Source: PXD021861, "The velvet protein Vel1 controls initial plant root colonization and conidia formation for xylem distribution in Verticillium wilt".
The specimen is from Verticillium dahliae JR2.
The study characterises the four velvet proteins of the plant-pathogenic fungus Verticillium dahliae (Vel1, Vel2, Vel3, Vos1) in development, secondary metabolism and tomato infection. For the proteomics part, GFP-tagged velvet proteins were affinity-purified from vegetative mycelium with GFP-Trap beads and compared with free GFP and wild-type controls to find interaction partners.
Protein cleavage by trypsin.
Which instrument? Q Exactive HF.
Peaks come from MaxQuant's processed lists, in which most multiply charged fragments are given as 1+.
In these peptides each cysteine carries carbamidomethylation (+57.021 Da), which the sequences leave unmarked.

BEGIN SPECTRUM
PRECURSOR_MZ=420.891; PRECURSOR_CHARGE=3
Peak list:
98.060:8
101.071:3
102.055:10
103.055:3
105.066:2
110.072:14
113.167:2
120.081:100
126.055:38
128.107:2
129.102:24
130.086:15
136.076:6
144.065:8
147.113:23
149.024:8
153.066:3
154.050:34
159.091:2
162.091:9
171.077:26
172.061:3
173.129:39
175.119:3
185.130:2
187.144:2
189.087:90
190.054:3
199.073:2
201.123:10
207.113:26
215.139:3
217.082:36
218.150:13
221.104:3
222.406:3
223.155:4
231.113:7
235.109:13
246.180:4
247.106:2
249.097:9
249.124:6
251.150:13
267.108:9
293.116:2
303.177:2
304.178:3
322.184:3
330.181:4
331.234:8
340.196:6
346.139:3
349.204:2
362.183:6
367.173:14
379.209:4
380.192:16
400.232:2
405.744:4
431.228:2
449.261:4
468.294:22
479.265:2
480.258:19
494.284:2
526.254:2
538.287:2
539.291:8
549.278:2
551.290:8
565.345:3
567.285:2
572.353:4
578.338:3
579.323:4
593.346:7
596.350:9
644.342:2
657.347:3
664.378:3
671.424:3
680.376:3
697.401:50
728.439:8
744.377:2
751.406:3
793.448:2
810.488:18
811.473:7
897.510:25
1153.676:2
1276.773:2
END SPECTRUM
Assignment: SEFSLTQHLAK (0.99)
Modifications: none; Chemical formula: C56H89N15O18; Theoretical neutral mass: 1259.6510 Da; Bond coverage: 9 of 10; Neutral mass: 1259.651 Da; Order taken from the database: S1-E2
Annotated peaks:
immonium Q 101.071
immonium E 102.055
immonium H 110.072
immonium F 120.081
y1-18 129.102
y1-17 130.086
y1 147.113
int(LA) 185.130
int(LT-28) 187.144
a2 189.087
b2-18 199.073
y2-17 201.123
int(FS-28) 207.113
int(LT) 215.139
b2 217.082
y2 218.150
int(HL-28) 223.155
int(FS) 235.109
int(HL) 251.150
y3 331.234
y6-18(2+) 340.196
b3-18 346.139
y6(2+) 349.204
int(TQH) 367.173
int(QHL) 379.209
y7(2+) 405.744
y8(2+) 449.261
y4 468.294
int(LTQH) 480.258
y5-17 579.323
y5 596.350
y6-17 680.376
y6 697.401
y7-17 793.448
y7 810.488
y8 897.510